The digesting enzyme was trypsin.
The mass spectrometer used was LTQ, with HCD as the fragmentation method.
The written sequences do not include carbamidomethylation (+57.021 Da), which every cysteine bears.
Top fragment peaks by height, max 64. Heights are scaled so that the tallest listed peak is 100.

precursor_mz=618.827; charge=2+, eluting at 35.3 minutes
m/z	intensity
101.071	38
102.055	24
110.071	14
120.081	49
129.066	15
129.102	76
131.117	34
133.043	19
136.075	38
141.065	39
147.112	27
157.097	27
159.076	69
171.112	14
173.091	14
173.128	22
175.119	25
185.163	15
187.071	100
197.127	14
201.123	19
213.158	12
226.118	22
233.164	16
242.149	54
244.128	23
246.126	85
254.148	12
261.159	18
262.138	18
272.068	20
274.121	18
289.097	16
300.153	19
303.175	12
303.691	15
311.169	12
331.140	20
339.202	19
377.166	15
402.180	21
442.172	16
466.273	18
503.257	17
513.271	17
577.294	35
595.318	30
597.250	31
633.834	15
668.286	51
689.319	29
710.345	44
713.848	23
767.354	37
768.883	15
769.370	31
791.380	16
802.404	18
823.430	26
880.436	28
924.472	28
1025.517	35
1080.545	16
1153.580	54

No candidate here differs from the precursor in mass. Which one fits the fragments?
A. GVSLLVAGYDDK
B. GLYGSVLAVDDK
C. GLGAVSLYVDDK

(A)
b and y ions that find a matching peak: 10 for A, 5 for B and 4 for C.

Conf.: 99%
Peaks accounted for:
mz,ion
129.102,a2
136.075,Y immonium
147.112,y1
157.097,b2
226.118,b3-H2O
244.128,b3
262.138,y2
339.202,b4-H2O
377.166,y3
597.250,y5
668.286,y6
767.354,y7
880.436,y8
1080.545,y10